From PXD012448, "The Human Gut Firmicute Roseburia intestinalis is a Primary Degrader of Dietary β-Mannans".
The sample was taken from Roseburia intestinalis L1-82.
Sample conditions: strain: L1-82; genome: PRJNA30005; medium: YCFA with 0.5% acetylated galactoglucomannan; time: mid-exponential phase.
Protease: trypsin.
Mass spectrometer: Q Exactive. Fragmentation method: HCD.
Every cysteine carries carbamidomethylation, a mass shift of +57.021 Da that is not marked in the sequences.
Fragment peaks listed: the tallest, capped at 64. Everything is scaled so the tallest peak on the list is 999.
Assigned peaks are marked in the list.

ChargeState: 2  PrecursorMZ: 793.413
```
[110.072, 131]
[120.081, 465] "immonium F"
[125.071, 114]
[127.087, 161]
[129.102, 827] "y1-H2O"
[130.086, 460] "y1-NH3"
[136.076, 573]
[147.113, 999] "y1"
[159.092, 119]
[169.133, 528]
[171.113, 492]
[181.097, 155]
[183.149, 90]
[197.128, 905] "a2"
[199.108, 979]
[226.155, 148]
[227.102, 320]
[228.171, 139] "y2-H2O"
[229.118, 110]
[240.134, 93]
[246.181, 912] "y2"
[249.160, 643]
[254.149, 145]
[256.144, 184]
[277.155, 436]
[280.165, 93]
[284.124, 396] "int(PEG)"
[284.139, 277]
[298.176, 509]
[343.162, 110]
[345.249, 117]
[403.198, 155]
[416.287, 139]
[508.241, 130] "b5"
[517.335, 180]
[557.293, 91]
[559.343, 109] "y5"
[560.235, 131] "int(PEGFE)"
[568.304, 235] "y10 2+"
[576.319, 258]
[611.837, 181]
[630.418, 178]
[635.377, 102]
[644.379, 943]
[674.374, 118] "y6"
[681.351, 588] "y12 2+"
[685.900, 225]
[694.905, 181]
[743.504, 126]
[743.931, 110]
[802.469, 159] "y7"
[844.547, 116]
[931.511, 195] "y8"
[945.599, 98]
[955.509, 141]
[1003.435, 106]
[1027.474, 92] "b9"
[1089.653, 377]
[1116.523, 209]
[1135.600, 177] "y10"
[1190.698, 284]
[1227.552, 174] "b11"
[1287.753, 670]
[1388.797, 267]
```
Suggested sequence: [-17.0265]-QLPEGFEKDEALVK
Assignment confidence: very high
Competing matches: n/a
Modified residues: cyclisation to pyroglutamate on the N-terminus | Chemical formula: C72H112N16O24 | Monoisotopic mass: 1584.8035 Da | Bond coverage: 10 of 13 | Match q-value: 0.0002 | Stretches of unproven order: Q1-L2, P3-E4, E10-A11
Probably mixed in: VPTPTGSTTILTAVVK, charge 2, m/z 792.97; its peaks: 298.176 (b3) | 345.249 (y3) | 416.287 (y4) | 517.335 (y5) | 630.418 (y6) | 743.504 (y7) | 844.547 (y8) | 945.599 (y9) | 955.509 (b10) | 1089.653 (y11) | 1190.698 (y12) | 1287.753 (y13) | 1388.797 (y14)